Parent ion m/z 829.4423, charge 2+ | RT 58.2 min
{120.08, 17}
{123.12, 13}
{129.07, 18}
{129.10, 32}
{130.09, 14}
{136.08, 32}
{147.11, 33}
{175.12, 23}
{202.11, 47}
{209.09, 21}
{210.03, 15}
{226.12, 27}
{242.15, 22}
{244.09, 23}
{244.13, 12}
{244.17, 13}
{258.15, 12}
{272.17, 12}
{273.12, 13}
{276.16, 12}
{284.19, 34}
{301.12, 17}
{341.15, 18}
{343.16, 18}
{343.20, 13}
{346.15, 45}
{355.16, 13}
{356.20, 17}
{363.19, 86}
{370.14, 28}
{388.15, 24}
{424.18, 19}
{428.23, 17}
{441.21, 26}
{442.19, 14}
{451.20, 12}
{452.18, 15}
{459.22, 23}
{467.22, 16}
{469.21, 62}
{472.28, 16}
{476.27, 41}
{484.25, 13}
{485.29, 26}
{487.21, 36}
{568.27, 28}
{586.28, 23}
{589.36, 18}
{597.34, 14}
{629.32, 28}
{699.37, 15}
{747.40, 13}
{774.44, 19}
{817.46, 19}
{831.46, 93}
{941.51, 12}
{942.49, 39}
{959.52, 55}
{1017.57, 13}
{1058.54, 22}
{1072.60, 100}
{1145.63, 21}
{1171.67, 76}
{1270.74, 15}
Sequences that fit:
1. GADGSVVLQGGQIISEK, probability 99%
Formula: C70H120N20O26 | Monoisotopic mass: 1656.8683 Da | Bonds covered: 14 of 16 | From protein: Uncharacterized protein (Esi_0069_0028, D8LRL0) | Residues: 215-231
What each peak is: 1072.60 y10, 831.46 y8, 363.19 y3, 1171.67 y11, 469.21 b6-H2O, 959.52 y9, 476.27 y4, 942.49 y9-NH3, 487.21 b6, 147.11 y1, 129.10 y1-H2O, 370.14 b5-H2O, 568.27 b7-H2O, 226.12 internal GSV-H2O, 388.15 b5, 586.28 b7, 459.22 a6, 244.09 b3, 242.15 internal LQ, 774.44 y7, 589.36 y5, 129.07 b2, 301.12 b4, 356.20 internal LQGG, 699.37 b8, 1270.74 y12, 130.09 y1-NH3, 343.20 internal GSVV, 273.12 a4, 941.51 y9-H2O, 276.16 y2, 244.13 internal GSV, 258.15 y2-H2O

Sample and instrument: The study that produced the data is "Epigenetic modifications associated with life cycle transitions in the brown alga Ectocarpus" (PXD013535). Organism: Ectocarpus siliculosus. Sample conditions: strain: Ec32; material: histones from isolated nuclei; extract: acid-extracted histones, SDS-PAGE gel band, protease digest. Digestion was done with trypsin. MS/MS on Q Exactive HF-X, fragmentation by HCD.